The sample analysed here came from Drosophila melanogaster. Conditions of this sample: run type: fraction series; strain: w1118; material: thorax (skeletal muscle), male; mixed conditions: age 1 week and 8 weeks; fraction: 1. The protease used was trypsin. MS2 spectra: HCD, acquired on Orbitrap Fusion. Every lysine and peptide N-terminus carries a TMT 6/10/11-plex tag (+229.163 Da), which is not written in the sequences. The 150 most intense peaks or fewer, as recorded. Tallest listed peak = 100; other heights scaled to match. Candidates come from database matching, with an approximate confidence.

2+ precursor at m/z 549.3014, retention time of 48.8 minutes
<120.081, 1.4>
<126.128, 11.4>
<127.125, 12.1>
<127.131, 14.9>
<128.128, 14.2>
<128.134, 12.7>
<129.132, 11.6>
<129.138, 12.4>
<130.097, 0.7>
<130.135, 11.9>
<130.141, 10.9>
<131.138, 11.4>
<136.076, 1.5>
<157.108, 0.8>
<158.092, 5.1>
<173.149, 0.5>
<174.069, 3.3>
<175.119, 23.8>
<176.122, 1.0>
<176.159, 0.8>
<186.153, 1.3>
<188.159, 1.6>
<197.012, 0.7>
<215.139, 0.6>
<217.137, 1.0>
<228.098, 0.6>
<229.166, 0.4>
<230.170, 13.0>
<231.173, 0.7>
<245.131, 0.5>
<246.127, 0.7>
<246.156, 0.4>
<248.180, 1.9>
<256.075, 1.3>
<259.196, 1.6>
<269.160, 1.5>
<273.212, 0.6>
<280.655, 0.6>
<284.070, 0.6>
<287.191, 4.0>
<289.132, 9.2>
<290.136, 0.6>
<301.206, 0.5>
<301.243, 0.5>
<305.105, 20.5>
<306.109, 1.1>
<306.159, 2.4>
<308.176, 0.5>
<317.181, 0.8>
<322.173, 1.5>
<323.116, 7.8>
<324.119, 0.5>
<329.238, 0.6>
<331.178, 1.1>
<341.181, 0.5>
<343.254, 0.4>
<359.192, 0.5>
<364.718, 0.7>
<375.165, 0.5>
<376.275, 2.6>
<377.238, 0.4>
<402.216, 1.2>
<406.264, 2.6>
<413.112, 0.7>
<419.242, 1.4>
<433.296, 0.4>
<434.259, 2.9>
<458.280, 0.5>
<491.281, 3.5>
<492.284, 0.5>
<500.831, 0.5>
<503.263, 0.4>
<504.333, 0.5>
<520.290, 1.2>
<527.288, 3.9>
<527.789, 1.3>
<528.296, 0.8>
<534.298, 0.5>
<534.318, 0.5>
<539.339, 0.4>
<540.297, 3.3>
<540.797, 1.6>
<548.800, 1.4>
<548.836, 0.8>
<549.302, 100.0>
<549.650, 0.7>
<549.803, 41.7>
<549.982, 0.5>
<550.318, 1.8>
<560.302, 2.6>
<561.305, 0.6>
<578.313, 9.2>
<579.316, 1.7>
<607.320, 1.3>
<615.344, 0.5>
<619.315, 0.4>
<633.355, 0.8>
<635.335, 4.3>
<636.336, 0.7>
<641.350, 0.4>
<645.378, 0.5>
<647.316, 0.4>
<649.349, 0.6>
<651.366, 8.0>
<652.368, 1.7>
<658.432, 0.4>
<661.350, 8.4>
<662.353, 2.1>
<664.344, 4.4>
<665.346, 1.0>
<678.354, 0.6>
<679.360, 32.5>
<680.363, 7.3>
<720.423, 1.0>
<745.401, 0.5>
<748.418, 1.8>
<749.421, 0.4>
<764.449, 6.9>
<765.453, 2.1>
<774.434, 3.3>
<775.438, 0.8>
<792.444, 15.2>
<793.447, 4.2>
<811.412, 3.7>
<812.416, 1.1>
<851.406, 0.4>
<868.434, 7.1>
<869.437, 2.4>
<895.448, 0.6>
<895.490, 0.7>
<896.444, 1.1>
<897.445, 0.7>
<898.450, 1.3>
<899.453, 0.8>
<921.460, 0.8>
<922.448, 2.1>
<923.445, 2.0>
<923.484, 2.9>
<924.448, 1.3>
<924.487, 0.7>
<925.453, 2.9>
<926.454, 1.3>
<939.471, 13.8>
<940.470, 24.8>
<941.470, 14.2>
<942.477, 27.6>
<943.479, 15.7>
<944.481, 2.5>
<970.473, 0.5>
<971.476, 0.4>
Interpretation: GFGSTIMR 0.99
Mods: only the fixed ones; Monoisotopic mass: 1096.5902 Da; Matched intensity: 69%; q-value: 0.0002; Organism: Drosophila melanogaster; Neutral mass: 1096.588 Da
Peak identities:
| m/z | ion |
|---|---|
| 120.081 | imm F |
| 126.128 | reporter |
| 127.125 | reporter |
| 127.131 | reporter |
| 128.128 | reporter |
| 128.134 | reporter |
| 129.132 | reporter |
| 129.138 | reporter |
| 130.135 | reporter |
| 130.141 | reporter |
| 131.138 | reporter |
| 157.108 | y1-H2O |
| 158.092 | y1-NH3 |
| 175.119 | y1 |
| 176.122 | y1 M+1 |
| 215.139 | internal TI |
| 217.137 | internal IM-CO |
| 230.170 | whole tag |
| 231.173 | whole tag M+1 |
| 245.131 | internal IM |
| 259.196 | a1 |
| 287.191 | b1 |
| 289.132 | y2-NH3 |
| 290.136 | y2-NH3 M+1 |
| 306.159 | y2 |
| 359.192 | internal GSTI |
| 402.216 | y3-NH3 |
| 406.264 | a2 |
| 419.242 | y3 |
| 434.259 | b2 |
| 491.281 | b3 |
| 492.284 | b3 M+1 |
| 503.263 | y4-NH3 |
| 520.290 | y4 |
| 540.297 | parent-H2O^2 |
| 540.797 | parent-H2O^2 M+1 |
| 549.302 | parent^2 |
| 549.803 | parent^2 M+1 |
| 550.318 | a4 |
| 560.302 | b4-H2O |
| 561.305 | b4-H2O M+1 |
| 578.313 | b4 |
| 579.316 | b4 M+1 |
| 607.320 | y5 |
| 647.316 | y6-NH3 |
| 651.366 | a5 |
| 652.368 | a5 M+1 |
| 661.350 | b5-H2O |
| 662.353 | b5-H2O M+1 |
| 664.344 | y6 |
| 665.346 | y6 M+1 |
| 679.360 | b5 |
| 680.363 | b5 M+1 |
| 764.449 | a6 |
| 765.453 | a6 M+1 |
| 774.434 | b6-H2O |
| 775.438 | b6-H2O M+1 |
| 792.444 | b6 |
| 793.447 | b6 M+1 |
| 811.412 | y7 |
| 812.416 | y7 M+1 |
| 895.490 | a7 |
| 923.484 | b7 |
| 924.487 | b7 M+1 |